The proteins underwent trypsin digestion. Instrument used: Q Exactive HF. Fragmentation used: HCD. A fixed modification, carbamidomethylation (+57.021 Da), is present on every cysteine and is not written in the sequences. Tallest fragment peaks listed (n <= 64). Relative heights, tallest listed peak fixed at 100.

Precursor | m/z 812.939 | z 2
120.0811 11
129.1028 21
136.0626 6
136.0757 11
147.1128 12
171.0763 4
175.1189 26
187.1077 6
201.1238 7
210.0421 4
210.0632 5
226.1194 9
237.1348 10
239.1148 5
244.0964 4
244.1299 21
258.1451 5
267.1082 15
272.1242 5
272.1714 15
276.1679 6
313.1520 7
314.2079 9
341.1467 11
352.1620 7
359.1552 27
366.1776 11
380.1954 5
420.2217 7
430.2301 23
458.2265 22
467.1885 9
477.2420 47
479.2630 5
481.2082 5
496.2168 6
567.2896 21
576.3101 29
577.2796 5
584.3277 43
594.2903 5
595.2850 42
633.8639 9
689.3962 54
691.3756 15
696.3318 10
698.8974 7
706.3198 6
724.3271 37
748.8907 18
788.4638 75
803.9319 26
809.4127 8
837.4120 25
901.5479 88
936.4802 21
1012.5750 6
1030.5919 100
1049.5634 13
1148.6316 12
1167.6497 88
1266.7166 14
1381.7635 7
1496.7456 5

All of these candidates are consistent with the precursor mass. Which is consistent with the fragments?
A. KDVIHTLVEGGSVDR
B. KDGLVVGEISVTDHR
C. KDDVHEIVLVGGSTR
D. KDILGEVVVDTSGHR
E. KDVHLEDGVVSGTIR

C (KDDVHEIVLVGGSTR). Matches (b and y ions) = 6 for A, 6 for B, 24 for C, 6 for D and 8 for E.

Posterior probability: 99%
Annotated peaks: 175.1189 -> y1; 226.1194 -> b2-H2O; 237.1348 -> int VH; 239.1148 -> int HE-CO; 244.1299 -> b2; 267.1082 -> int HE; 276.1679 -> y2; 341.1467 -> b3-H2O; 352.1620 -> int DVH; 359.1552 -> b3; 366.1776 -> int VHE; 380.1954 -> int HEI; 420.2217 -> y4; 430.2301 -> a4; 458.2265 -> b4; 467.1885 -> int DDVH; 477.2420 -> y5; 479.2630 -> int VHEI; 481.2082 -> int DVHE; 567.2896 -> a5; 576.3101 -> y6; 577.2796 -> b5-H2O; 584.3277 -> y11²⁺; 595.2850 -> b5; 633.8639 -> y12²⁺; 689.3962 -> y7; 691.3756 -> y13²⁺; 696.3318 -> a6; 706.3198 -> b6-H2O; 724.3271 -> b6; 748.8907 -> y14²⁺; 788.4638 -> y8; 803.9319 -> precursor-H2O²⁺; 809.4127 -> a7; 837.4120 -> b7; 901.5479 -> y9; 936.4802 -> b8; 1012.5750 -> y10-H2O; 1030.5919 -> y10; 1049.5634 -> b9; 1148.6316 -> b10; 1167.6497 -> y11; 1266.7166 -> y12